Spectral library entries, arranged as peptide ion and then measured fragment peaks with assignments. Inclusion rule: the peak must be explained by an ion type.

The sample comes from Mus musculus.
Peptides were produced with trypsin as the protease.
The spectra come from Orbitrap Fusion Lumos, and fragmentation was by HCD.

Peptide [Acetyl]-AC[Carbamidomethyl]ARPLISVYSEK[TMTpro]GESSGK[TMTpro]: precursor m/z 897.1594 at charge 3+
> x=274.086 y=28 <b2>
> x=305.215 y=100 <intact tag>
> x=451.321 y=72 <y1>
> x=473.231 y=15 <a4>
> x=501.224 y=62 <b4>
> x=508.342 y=24 <y2>
> x=595.373 y=18 <y3>
> x=650.886 y=16 <y7^2+>
> x=682.408 y=42 <y4>
> x=758.928 y=17 <y9^2+>
> x=796.452 y=12 <a7>
> x=824.446 y=13 <b7>
> x=840.458 y=18 <y10^2+>
> x=868.471 y=41 <y6>
> x=891.151 y=20 <parent-H2O^3+>
> x=911.505 y=29 <b13^2+>
> x=933.509 y=24 <y12^2+>
> x=982.550 y=13 <a9>
> x=1004.530 y=46 <b15^2+>
> x=1010.549 y=21 <b9>
> x=1095.124 y=22 <y15^2+>
> x=1173.611 y=20 <b10>
> x=1361.693 y=24 <a12>
> x=1389.690 y=39 <b12>
Assignment confidence: secure, 99%

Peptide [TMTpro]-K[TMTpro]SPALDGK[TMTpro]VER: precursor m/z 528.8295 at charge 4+
> x=175.119 y=38 <y1>
> x=305.215 y=16 <intact tag>
> x=369.262 y=12 <b1^2+>
> x=412.778 y=23 <b2^2+>
> x=446.781 y=100 <y5^2+>
> x=496.822 y=20 <b4^2+>
> x=553.366 y=8 <b5^2+>
> x=570.696 y=19 <b8^3+>
> x=603.718 y=9 <b9^3+>
> x=610.880 y=46 <b6^2+>
> x=644.881 y=9 <y9^2+>
> x=646.729 y=20 <b10^3+>
> x=688.397 y=9 <y10^2+>
> x=892.556 y=16 <y5>
> x=1288.758 y=9 <y9>
Assignment confidence: secure, 99%

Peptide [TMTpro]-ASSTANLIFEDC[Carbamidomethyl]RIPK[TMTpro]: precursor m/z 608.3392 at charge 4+
> x=120.081 y=5 <imm. F>
> x=186.087 y=6 <int AN>
> x=305.215 y=4 <intact tag>
> x=376.252 y=9 <b1>
> x=451.321 y=13 <y1>
> x=463.284 y=9 <b2>
> x=489.299 y=36 <y5^2+>
> x=532.306 y=9 <y10^3+>
> x=546.813 y=11 <y6^2+>
> x=548.374 y=27 <y2>
> x=550.316 y=10 <b3>
> x=611.333 y=19 <y7^2+>
> x=633.354 y=20 <b4-H2O>
> x=651.364 y=27 <b4>
> x=661.458 y=3 <y3>
> x=684.868 y=100 <y8^2+>
> x=704.390 y=5 <b5-H2O>
> x=722.402 y=28 <b5>
> x=741.410 y=43 <y9^2+>
> x=797.953 y=7 <y10^2+>
> x=808.451 y=4 <a6>
> x=836.445 y=58 <b6>
> x=854.974 y=6 <y11^2+>
> x=949.529 y=13 <b7>
Assignment confidence: secure, 99%